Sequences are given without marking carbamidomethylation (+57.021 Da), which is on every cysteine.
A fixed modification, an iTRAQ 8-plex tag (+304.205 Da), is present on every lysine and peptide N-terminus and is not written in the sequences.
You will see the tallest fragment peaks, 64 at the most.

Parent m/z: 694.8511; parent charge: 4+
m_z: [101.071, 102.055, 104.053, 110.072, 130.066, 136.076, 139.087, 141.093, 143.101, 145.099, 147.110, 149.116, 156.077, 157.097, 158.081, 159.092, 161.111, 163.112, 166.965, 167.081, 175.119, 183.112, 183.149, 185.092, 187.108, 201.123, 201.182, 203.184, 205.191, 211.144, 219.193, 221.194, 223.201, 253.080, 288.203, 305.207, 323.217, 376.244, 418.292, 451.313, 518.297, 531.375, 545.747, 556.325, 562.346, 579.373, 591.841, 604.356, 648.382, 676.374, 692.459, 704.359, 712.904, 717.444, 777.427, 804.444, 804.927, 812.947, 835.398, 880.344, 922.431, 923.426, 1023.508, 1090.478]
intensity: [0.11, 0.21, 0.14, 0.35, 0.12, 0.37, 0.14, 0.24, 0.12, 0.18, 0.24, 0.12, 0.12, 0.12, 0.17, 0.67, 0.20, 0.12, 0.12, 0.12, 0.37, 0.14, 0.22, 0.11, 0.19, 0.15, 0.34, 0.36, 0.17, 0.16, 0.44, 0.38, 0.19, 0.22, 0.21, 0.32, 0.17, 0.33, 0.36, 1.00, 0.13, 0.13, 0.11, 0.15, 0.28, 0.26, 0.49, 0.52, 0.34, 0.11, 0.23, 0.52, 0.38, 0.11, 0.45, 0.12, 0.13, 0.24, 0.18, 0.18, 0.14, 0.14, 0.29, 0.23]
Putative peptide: KMNEAIEEAETSMGETEIR (99%)
Modifications: only the fixed ones | Molecular formula: C101[13C]14H194N30[15N]2O42S2 | Calculated mass: 2775.3880 Da | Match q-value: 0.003 | Neutral mass: 2775.375 Da | Order not shown by the fragments: K1-E4, E10-T11, G14-E15, T16-E17
Ion assignments:
mz,ion
102.055,immonium E
104.053,immonium M
175.119,y1
288.203,y2
518.297,y4
556.325,b4++
591.841,b5++
648.382,b6++
704.359,y6
712.904,b7++
777.427,b8++
812.947,b9++
835.398,y7
922.431,y8
923.426,y8 iso1

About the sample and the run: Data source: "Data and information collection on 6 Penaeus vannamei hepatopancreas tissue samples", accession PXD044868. Biological source: Penaeus vannamei. Recorded for this sample: material: hepatopancreas; treatment: white spot syndrome virus infection; time: 12 h post infection. For digestion, trypsin was used. Instrument | Q Exactive HF.